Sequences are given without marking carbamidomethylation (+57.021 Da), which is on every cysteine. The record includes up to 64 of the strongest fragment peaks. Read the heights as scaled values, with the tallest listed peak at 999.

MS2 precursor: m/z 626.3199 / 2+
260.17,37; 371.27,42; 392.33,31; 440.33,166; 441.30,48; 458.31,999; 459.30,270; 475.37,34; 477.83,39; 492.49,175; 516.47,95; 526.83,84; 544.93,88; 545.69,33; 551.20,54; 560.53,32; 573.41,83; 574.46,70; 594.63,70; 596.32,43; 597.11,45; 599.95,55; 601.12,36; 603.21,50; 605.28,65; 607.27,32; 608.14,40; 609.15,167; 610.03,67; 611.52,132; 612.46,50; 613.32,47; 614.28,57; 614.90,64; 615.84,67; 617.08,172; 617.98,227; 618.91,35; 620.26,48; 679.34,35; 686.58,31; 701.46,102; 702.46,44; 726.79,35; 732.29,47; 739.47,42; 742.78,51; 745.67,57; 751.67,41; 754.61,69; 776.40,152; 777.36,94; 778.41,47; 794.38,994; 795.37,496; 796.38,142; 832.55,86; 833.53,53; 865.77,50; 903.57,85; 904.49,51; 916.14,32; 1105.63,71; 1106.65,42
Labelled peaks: y4 = 458.31 | y5 +D = 573.41 | y6 +K = 701.46 | y7 +M = 832.55 | y8 +A = 903.57 | y10²⁺ +GA = 516.47 | y11²⁺ +G = 544.93 | b6 = 551.20 | b7 +K = 679.34 | b8 +D = 794.38 | b11 +PTL = 1105.63 | y4-H2O = 440.33 | b8-H2O = 776.40 | a5 = 392.33 | y4 13C = 459.30 | y6 13C = 702.46 | b8 13C = 795.37 | y7 13C = 833.53 | y8 13C = 904.49 | b11 13C = 1106.65
Possible sequences: {"YGGAAMKDPTLK": "99%"}
Mods: none
Calculated mass: 1250.6329 Da
Error: -6.1 ppm
Explained intensity: 58%
Bonds covered: 8 of 11
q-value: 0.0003
Source protein: acetylglutamate kinase (CHLRE_01g015000v5, A8HPI1)
Protein's organism: Chlamydomonas reinhardtii

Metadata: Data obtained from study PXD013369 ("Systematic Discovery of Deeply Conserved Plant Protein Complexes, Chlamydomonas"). Sample organism: Chlamydomonas reinhardtii. Recorded for this sample: run type: fraction series; strain: UTEX 2337 (cell wall-less); material: whole cells; extract: nuclear extract (CelLytic PN kit); method: size exclusion fractionation (BioSep-SEC-s4000), Orbitrap Fusion; fraction: 34. The peptides result from digestion with trypsin. The fragment scans are low resolution (about ±0.5 m/z).